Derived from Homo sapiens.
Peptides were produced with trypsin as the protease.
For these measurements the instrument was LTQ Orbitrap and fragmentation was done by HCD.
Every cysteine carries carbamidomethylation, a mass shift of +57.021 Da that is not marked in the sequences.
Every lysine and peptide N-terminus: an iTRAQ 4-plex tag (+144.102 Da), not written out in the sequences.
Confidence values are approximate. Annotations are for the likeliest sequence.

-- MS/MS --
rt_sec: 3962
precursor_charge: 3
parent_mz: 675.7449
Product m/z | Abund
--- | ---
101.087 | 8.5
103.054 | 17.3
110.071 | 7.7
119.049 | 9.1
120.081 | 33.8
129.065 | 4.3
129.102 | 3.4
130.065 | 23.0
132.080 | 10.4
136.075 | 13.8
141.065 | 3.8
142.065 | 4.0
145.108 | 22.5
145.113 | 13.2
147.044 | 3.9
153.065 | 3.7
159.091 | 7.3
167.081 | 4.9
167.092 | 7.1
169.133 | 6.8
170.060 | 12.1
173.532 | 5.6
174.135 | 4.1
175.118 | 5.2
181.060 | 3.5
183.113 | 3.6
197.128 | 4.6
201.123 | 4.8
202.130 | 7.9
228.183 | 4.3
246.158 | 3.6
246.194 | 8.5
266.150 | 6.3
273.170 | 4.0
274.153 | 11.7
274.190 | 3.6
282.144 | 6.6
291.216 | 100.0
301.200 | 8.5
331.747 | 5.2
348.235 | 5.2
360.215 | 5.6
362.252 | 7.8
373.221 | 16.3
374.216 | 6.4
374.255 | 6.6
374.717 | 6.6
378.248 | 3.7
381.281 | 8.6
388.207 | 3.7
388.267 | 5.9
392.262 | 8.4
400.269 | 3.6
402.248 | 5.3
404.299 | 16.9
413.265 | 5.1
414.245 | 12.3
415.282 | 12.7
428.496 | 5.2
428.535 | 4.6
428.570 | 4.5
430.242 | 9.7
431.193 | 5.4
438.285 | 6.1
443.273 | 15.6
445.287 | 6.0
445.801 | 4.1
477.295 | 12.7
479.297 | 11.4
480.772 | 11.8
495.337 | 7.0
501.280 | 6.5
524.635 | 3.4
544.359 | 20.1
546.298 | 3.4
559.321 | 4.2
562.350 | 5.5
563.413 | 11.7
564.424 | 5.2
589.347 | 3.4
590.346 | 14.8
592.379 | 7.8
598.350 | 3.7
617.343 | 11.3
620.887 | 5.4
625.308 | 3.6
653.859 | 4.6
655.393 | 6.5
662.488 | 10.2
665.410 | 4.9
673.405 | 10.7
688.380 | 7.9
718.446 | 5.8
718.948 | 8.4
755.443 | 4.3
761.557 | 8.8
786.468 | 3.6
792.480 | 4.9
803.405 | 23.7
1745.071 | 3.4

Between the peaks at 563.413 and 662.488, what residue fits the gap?
The distance between the peaks is 99.075, which fits the residue mass of valine (V), 99.068.

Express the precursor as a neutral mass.
The value is 2024.213 Da, the product of (m/z − 1.00728) and 3.

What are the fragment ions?
y1 +K	291.216
y2 +K	563.413
y3 +V	662.488
y3++	331.747
y4 +V	761.557
y4++	381.281
y5++ +E	445.801
y6++ +V	495.337
y10++	718.446
b1 +Q	273.170
b3 +GI	443.273
b4 +F	590.346
b6 +PV	786.468
y1-NH3	274.190
a3	415.282
a4	562.350
internal PVSYV	546.298
Imm-F	120.081
Imm-Y	136.075
y10++ isotope	718.948

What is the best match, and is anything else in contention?
QGIFPVSYVEVVKK (99%)

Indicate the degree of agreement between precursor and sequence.
Since the calculated m/z is 675.7418, the error works out to +4.6 ppm.

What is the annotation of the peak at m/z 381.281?
m/z 381.281 = y4++; the last 4 residues (VVKK), charge 2+.

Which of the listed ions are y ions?
y1, y2, y3, y4, y5, y6 and y10.